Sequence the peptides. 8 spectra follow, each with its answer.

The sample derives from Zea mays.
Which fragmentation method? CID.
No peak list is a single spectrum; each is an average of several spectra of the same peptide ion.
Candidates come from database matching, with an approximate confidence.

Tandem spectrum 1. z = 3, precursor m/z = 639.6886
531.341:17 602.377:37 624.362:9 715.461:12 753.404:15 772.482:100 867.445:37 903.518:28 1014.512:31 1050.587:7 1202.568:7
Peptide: KVPDLAENFMGLAASLLK, very likely
Modifications: none | Residues the ladder does not order: K1-A6, A14-K18
Marked peaks: {"y5": 531.341, "y6": 602.377, "y7": 715.461, "y8": 772.482, "y9": 903.518, "y10": 1050.587, "b6": 624.362, "b7": 753.404, "b8": 867.445, "b9": 1014.512, "b11": 1202.568}

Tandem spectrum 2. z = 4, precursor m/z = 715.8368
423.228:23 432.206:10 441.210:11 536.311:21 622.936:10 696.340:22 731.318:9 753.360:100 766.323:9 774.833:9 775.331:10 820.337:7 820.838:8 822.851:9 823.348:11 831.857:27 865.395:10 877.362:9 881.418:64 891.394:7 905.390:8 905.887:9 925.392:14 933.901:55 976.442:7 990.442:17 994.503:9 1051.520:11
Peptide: INSVEEGIHHC(cam)NASNFGLQGC(cam)IFTR, very likely
Modifications: carbamidomethylation on C11 and carbamidomethylation on C21 | Residues the ladder does not order: I1-A13, F23-R25
Marked peaks: {"y3": 423.228, "y4": 536.311, "y5": 696.340, "y6": 753.360, "y7": 881.418, "y7^2": 441.210, "y8": 994.503, "y9": 1051.520, "b13^2": 731.318, "b14^2": 774.833, "b15^2": 831.857, "b16^2": 905.390, "b17^2": 933.901, "b17^3": 622.936, "b18^2": 990.442, "y7-18^2": 432.206, "b14-17^2": 766.323, "b15-18^2": 822.851, "b15-17^2": 823.348, "b17-17^2": 925.392, "b14^2 iso1": 775.331, "b16^2 iso1": 905.887}

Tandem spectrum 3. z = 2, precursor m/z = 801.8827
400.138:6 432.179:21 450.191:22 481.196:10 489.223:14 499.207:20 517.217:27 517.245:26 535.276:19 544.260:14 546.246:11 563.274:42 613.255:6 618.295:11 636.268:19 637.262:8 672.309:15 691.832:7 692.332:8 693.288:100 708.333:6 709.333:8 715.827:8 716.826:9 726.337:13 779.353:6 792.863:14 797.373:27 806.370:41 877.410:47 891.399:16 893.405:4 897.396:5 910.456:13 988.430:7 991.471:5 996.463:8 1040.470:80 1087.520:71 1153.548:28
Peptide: GYTQIYAIGGDGTMR, near certain
Modifications: none | Residues the ladder does not order: G1-Y2, T3-Q4, G10-R15
Marked peaks: {"y6": 636.268, "y7": 693.288, "y8": 806.370, "y9": 877.410, "y10": 1040.470, "y11": 1153.548, "y13^2": 691.832, "b4": 450.191, "b5": 563.274, "b6": 726.337, "b7": 797.373, "b8": 910.456, "b4-18": 432.179, "b5-17": 546.246, "b6-18": 708.333, "b7-18": 779.353, "a5": 535.276, "p-18^2": 792.863, "y6 iso1": 637.262, "y13^2 iso1": 692.332}

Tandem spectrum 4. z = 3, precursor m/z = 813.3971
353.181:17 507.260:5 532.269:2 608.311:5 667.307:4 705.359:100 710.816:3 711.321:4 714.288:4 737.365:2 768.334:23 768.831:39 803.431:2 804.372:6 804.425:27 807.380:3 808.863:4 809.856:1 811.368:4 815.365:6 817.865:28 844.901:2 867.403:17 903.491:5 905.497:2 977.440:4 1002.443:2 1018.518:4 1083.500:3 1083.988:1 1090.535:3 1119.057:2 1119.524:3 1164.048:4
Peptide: ISMNRPDYLQDSDVVPTGFQR, near certain
Modifications: none | Residues the ladder does not order: I1-S2, M3-Y8, Q10-D11, G18-R21
Marked peaks: {"y4": 507.260, "y5": 608.311, "y6": 705.359, "y6^2": 353.181, "y7": 804.425, "y8": 903.491, "y9": 1018.518, "y19^2": 1119.524, "b8": 977.440, "b9": 1090.535, "b11^2": 667.307, "b12^2": 710.816, "b13^2": 768.334, "b14^2": 817.865, "b15^2": 867.403, "y14-17^2": 804.372, "b14-18^2": 808.863, "p-18^3": 807.380, "b12^2 iso1": 711.321, "b13^2 iso1": 768.831}

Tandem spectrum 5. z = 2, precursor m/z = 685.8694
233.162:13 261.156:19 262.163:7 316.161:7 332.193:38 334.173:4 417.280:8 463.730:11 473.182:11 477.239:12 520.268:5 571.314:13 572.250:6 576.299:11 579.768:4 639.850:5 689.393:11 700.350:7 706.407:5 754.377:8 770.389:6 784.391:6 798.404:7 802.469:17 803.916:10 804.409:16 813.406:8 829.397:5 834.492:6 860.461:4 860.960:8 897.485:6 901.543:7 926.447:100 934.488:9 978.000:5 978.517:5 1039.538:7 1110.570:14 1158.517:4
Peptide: IFALPEEPEVAR, near certain
Modifications: none | Residues the ladder does not order: I1-F2, P8-R12
Marked peaks: {"y5": 571.314, "y6": 700.350, "y7": 829.397, "y8": 926.447, "y8^2": 463.730, "y9": 1039.538, "y9^2": 520.268, "y10": 1110.570, "b2": 261.156, "b3": 332.193, "a2": 233.162, "b2 iso1": 262.163}

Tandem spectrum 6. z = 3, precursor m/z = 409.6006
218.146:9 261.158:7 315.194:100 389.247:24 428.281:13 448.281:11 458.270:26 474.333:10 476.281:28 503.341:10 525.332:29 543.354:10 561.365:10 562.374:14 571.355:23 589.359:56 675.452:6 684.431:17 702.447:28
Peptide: KFLLSLPIPAK, near certain
Modifications: none | Residues the ladder does not order: K1-L3, L4-S5, A10-K11
Marked peaks: {"y2": 218.146, "y3": 315.194, "y4": 428.281, "y5": 525.332, "b3": 389.247, "b5": 589.359, "b6": 702.447, "b5-18": 571.355, "b6-18": 684.431, "b8-17^2": 448.281, "a5": 561.365, "internal FL": 261.158}

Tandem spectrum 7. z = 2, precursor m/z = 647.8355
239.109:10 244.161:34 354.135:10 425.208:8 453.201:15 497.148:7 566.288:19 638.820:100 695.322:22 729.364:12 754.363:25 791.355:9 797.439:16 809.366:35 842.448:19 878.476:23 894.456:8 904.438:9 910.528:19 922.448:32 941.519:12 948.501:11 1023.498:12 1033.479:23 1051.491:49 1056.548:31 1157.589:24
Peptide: HTDVLENLEPK, near certain
Modifications: none | Residues the ladder does not order: P10-K11
Marked peaks: {"y2": 244.161, "y6": 729.364, "y7": 842.448, "y8": 941.519, "y9": 1056.548, "y10": 1157.589, "b2": 239.109, "b3": 354.135, "b4": 453.201, "b5": 566.288, "b6": 695.322, "b7": 809.366, "b8": 922.448, "b9": 1051.491, "b7-18": 791.355, "b8-18": 904.438, "b9-18": 1033.479, "a4": 425.208, "a8": 894.456, "a9": 1023.498, "p-18^2": 638.820}

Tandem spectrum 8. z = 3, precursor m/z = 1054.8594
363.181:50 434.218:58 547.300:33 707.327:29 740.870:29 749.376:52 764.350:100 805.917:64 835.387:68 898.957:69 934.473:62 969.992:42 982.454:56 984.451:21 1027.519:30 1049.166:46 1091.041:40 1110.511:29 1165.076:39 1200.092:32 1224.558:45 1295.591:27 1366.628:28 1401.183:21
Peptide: KVPTGAGLGGGSSNAATALWAANQFAGC(cam)IASEK, very likely
Modifications: carbamidomethylation on C28 | Residues the ladder does not order: K1-A18, S31-K33
Marked peaks: {"y3": 363.181, "y4": 434.218, "y5": 547.300, "y6": 707.327, "y7": 764.350, "y8": 835.387, "y9": 982.454, "y10": 1110.511, "y11": 1224.558, "y12": 1295.591, "y13": 1366.628, "b18^2": 749.376, "b19^2": 805.917, "b20^2": 898.957, "b21^2": 934.473, "b22^2": 969.992, "b24^2": 1091.041, "b26^2": 1200.092, "b18-17^2": 740.870, "p-17^3": 1049.166}